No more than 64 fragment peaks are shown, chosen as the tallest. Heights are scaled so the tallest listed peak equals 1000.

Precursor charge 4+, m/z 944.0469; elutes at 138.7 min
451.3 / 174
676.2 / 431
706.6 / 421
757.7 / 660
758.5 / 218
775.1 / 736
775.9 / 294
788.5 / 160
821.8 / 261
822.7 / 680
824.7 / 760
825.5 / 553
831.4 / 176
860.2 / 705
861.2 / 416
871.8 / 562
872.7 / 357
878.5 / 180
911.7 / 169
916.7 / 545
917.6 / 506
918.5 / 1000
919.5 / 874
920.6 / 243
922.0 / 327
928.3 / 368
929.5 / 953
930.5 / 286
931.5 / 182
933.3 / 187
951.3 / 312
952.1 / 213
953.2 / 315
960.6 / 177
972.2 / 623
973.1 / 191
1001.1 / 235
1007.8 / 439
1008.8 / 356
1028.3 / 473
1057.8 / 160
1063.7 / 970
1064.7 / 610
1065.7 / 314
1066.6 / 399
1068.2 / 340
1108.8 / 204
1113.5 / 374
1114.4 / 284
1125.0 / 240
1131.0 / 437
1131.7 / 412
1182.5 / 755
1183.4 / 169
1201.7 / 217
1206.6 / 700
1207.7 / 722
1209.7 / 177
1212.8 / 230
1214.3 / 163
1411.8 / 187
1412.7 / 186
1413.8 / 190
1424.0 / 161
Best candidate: (+304.21)-VAQNLVGPDNVHVALSLVEYK(+304.21)PELQK(+304.21)
Confidence: 99%
Modified residues: a TMTpro tag on the N-terminus, a TMTpro tag on K21 and a TMTpro tag on K26
Bonds covered: 10 of 25
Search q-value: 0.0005
Residues the ladder does not order: V1-V6, G7-V11, S16-L17, V18-E19, Y20-K21, P22-Q25
Identified fragments:
451.3 / 174 (y1)
676.2 / 431 (?)
706.6 / 421 (?)
757.7 / 660 (y7(2+))
758.5 / 218 (?)
775.1 / 736 (b12(2+))
775.9 / 294 (?)
788.5 / 160 (y15(3+))
821.8 / 261 (?)
822.7 / 680 (?)
824.7 / 760 (b13(2+))
825.5 / 553 (?)
831.4 / 176 (?)
860.2 / 705 (b14(2+))
861.2 / 416 (?)
871.8 / 562 (y9(2+))
872.7 / 357 (?)
878.5 / 180 (?)
911.7 / 169 (?)
916.7 / 545 (b15(2+))
917.6 / 506 (?)
918.5 / 1000 (y5)
919.5 / 874 (?)
920.6 / 243 (?)
922.0 / 327 (?)
928.3 / 368 (?)
929.5 / 953 (b6)
930.5 / 286 (b6 M+1)
931.5 / 182 (?)
933.3 / 187 (?)
951.3 / 312 (?)
952.1 / 213 (?)
953.2 / 315 (?)
960.6 / 177 (?)
972.2 / 623 (?)
973.1 / 191 (?)
1001.1 / 235 (?)
1007.8 / 439 (?)
1008.8 / 356 (?)
1028.3 / 473 (y12(2+) or b23(3+))
1057.8 / 160 (?)
1063.7 / 970 (y13(2+))
1064.7 / 610 (?)
1065.7 / 314 (?)
1066.6 / 399 (b18(2+) or b8-NH3)
1068.2 / 340 (?)
1108.8 / 204 (?)
1113.5 / 374 (y14(2+))
1114.4 / 284 (?)
1125.0 / 240 (?)
1131.0 / 437 (b19(2+))
1131.7 / 412 (?)
1182.5 / 755 (?)
1183.4 / 169 (?)
1201.7 / 217 (?)
1206.6 / 700 (?)
1207.7 / 722 (?)
1209.7 / 177 (?)
1212.8 / 230 (?)
1214.3 / 163 (?)
1411.8 / 187 (b11)
1412.7 / 186 (b11 M+1)
1413.8 / 190 (y20-H2O(2+))
1424.0 / 161 (?)

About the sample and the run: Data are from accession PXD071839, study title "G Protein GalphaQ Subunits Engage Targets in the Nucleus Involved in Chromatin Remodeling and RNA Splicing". Species: Homo sapiens. Experimental condition: strain: HEK293A; material: cells; extract: streptavidin pulldown of biotinylated proteins; multiplexed conditions: Galphaq(Q209L)-TurboID, Galphaq(wild type)-TurboID, TurboID-CaaX control. Peptides were produced with trypsin as the protease. Spectra were acquired by CID fragmentation; the instrument was Orbitrap Fusion. Fragment tolerance: 0.5 m/z.